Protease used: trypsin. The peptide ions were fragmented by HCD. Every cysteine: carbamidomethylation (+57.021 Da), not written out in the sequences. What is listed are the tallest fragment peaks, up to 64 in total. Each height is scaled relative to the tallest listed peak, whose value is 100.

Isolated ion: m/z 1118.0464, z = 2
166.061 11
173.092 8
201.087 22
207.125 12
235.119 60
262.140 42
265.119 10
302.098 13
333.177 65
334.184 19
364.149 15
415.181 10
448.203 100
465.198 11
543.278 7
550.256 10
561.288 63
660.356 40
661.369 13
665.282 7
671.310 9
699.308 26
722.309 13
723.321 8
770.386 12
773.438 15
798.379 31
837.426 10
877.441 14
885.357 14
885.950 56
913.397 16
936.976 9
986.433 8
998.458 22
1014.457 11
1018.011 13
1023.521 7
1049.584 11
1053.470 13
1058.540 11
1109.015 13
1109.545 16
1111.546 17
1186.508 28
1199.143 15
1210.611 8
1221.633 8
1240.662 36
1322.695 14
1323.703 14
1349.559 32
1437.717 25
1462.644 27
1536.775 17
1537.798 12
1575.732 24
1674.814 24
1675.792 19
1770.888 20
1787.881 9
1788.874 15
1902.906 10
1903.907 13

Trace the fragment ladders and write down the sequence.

Precursor (2+) at m/z 1118.0464: neutral mass 2234.078 Da.

y ladder (C-terminus first), start = water + proton (19.018):
y2 262.140: +243.122 = a mass that would fit D + K, or R + S
y3 333.177: +71.037 = A
y4 448.203: +115.026 = tentatively D
y5 561.288: +113.085 = L/I
y6 660.356: +99.068 = V
y7 773.438: +113.082 = L/I
y9 1049.584: +276.146 = a mass that would fit L/I + Y
y11 1221.633: +172.049 = a mass that would fit D + G
y12 1322.695: +101.062 = T
y13 1437.717: +115.022 = D
y14 1536.775: +99.058 = V
y16 1770.888: +234.113 = a mass that would fit A + Y, or F + S, or H + P
From the end of the y ladder to the whole peptide (MH+): 464.20 = residues left unassigned

b-ion ladder, read starting at the N-terminus, from a single proton (1.007):
b2 201.087: +200.080 = a mass that would fit A + E
b3 364.149: +163.062 = Y
b4 465.198: +101.049 = T
b6 699.308: +234.110 = a mass that would fit A + Y, or F + S, or H + P
b7 798.379: +99.071 = V
b8 913.397: +115.018 = D
b9 1014.457: +101.060 = T
b11 1186.508: +172.051 = a mass that would fit D + G
b12 1349.559: +163.051 = Y
b13 1462.644: +113.085 = L/I
b14 1575.732: +113.088 = L/I
b15 1674.814: +99.082 = V
b16 1787.881: +113.067 = L/I
b17 1902.906: +115.025 = tentatively D
MH+ minus water minus the last b ion: 314.17 = a mass that would fit K + W

Putting the steps together: <gap 200.080>YT<gap 234.110>VDT<gap 172.051>YLLVL<gap 115.025>A<gap 243.122>. This is not a full sequence. Any L could be I.

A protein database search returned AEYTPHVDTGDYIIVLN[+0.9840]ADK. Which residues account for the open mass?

Gap 200.080 -> AE (200.080)
Gap 234.110 -> PH (234.112)
Gap 172.051 -> GD (172.048)
Gap 115.025 -> N[+0.9840] (115.027)
Gap 243.122 -> DK (243.122)
The whole peptide comes to 2234.074 Da, against 2234.078 measured.

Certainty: near certain
What each peak is: y2 +DK at 262.140 | y3 +A at 333.177 | y4 +N[+0.9840] at 448.203 | y5 +L at 561.288 | y6 +V at 660.356 | y7 +I at 773.438 | y9 +YI at 1049.584 | y11 +GD at 1221.633 | y12 +T at 1322.695 | y13 +D at 1437.717 | y14 +V at 1536.775 | y15(2+) +H at 837.426 | y16 +P at 1770.888 | y16(2+) at 885.950 | y18(2+) +YT at 1018.011 | b2 +AE at 201.087 | b3 +Y at 364.149 | b4 +T at 465.198 | b6 +PH at 699.308 | b7 +V at 798.379 | b8 +D at 913.397 | b9 +T at 1014.457 | b11 +GD at 1186.508 | b12 +Y at 1349.559 | b13 +I at 1462.644 | b14 +I at 1575.732 | b15 +V at 1674.814 | b16 +L at 1787.881 | b17 +N[+0.9840] at 1902.906 | y5-H2O at 543.278 | y16-NH3(2+) at 877.441 | b10-H2O at 1053.470 | a2 at 173.092 | a6 at 671.310 | a7 at 770.386 | precursor-NH3(2+) at 1109.545 | PH-CO internal at 207.125 | PH internal at 235.119 | YT internal at 265.119 | N[+0.9840]AD internal at 302.098 | LN[+0.9840]AD internal at 415.181 | y12 13C at 1323.703 | b16 13C at 1788.874 | b17 13C at 1903.907